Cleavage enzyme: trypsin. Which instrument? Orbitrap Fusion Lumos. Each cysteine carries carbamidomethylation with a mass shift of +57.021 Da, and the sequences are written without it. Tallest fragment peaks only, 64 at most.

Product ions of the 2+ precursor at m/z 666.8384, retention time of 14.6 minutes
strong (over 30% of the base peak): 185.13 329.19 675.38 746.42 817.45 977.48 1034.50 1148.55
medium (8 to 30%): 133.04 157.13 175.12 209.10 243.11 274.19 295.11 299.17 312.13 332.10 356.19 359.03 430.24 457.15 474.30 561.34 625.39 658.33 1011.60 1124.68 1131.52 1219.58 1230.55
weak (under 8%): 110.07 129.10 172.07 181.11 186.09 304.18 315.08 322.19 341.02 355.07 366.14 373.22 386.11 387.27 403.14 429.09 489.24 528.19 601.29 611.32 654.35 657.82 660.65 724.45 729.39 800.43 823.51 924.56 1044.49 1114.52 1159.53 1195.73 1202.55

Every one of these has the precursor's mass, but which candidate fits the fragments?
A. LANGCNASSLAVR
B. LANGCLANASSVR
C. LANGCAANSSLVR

C, LANGCAANSSLVR.

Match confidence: firm
Fragment annotation:
m/z 175.12: y1
m/z 274.19: y2
m/z 387.27: y3
m/z 474.30: y4
m/z 561.34: y5
m/z 675.38: y6
m/z 746.42: y7
m/z 817.45: y8
m/z 977.48: y9
m/z 489.24: y9++
m/z 1034.50: y10
m/z 1148.55: y11
m/z 1219.58: y12
m/z 185.13: b2
m/z 299.17: b3
m/z 356.19: b4
m/z 729.39: y7-NH3
m/z 800.43: y8-NH3
m/z 1131.52: y11-NH3
m/z 1202.55: y12-NH3
m/z 601.29: y12-H2O++
m/z 157.13: a2
m/z 658.33: prec-NH3++
m/z 172.07: int(NG)
m/z 186.09: int(AN)
m/z 243.11: int(ANG)
m/z 332.10: int(NGC)
m/z 403.14: int(ANGC)
m/z 133.04: imm C(cam)